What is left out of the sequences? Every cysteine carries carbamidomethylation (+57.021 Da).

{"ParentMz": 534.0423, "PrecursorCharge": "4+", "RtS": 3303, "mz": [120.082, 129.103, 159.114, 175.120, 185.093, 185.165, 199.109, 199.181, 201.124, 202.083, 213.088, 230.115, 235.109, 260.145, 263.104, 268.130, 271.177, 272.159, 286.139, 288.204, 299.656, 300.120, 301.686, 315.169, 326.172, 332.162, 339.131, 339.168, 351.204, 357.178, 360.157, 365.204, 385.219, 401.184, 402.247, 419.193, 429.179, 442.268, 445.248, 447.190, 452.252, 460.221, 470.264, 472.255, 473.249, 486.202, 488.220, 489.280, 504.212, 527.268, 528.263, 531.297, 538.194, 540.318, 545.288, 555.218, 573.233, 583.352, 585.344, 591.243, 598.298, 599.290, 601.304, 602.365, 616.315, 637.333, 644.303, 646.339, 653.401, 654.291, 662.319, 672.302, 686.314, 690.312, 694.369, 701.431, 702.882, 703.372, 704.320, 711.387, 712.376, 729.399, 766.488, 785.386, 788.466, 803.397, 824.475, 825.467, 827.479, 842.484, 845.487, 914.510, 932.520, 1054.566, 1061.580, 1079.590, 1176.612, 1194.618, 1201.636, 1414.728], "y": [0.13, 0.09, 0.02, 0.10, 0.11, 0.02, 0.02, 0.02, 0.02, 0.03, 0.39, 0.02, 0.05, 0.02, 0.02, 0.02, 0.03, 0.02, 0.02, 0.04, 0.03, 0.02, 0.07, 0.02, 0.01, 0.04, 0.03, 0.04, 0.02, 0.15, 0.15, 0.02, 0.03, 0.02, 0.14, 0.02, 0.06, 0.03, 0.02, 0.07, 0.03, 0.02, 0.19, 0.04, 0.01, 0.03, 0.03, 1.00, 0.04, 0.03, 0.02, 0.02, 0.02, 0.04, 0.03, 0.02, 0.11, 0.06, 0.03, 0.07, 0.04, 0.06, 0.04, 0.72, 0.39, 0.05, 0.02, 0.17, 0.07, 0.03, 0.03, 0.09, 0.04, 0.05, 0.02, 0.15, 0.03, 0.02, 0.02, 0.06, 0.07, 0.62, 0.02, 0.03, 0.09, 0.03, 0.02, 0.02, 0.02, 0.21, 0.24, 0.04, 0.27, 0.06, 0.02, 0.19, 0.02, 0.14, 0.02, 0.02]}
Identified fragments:
120.082 → immonium F
175.120 → y1
185.093 → int(PD-CO)
199.109 → int(PT)
201.124 → int(IS)
202.083 → int(SN)
213.088 → int(PD)
235.109 → int(FS)
260.145 → b2
263.104 → int(DF)
268.130 → int(PTS-H2O)
271.177 → y2-NH3
286.139 → int(PTS)
288.204 → y2
299.656 → b6-H2O²⁺
301.686 → y5²⁺
315.169 → int(ISN)
326.172 → int(LPD)
357.178 → int(PTSA)
360.157 → int(PDF)
365.204 → b7²⁺
385.219 → y3-NH3
402.247 → y3
447.190 → int(PDFS)
470.264 → int(PTSAI)
472.255 → y4-NH3
489.280 → y4
504.212 → int(PDFSG)
527.268 → b5-H2O
531.297 → y10-H2O²⁺
583.352 → int(PTSAIL)
585.344 → y5-NH3
591.243 → int(PDFSGS)
599.290 → b6-NH3
602.365 → y5
616.315 → b6
637.333 → y12-H2O²⁺
646.339 → y12²⁺
694.369 → y13-NH3²⁺
701.431 → y6
702.882 → y13²⁺
711.387 → b7-H2O
712.376 → b7-NH3
729.399 → b7
788.466 → y7
824.475 → b8-H2O
827.479 → y8-H2O
842.484 → b8
845.487 → y8
914.510 → y9-H2O
932.520 → y9
1054.566 → b10
1061.580 → y10-H2O
1079.590 → y10
1176.612 → y11-H2O
1194.618 → y11
1201.636 → b11
Possible identities: {"KMPTSAILPDFSGSVISNIR": "confident"}
Molecular formula: C94H157N25O29S; Theoretical neutral mass: 2132.1300 Da; Mass error: +4.7 ppm; Share of listed intensity explained: 83%; Protein match: Probable methyltransferase-like protein 25 (METTL25, Q8N6Q8); Residues: 271-290; Measured neutral mass: 2132.140 Da; Residues the ladder does not order: K1-M2, P3-A6

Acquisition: Species sampled: Homo sapiens. Fragmentation was done with HCD.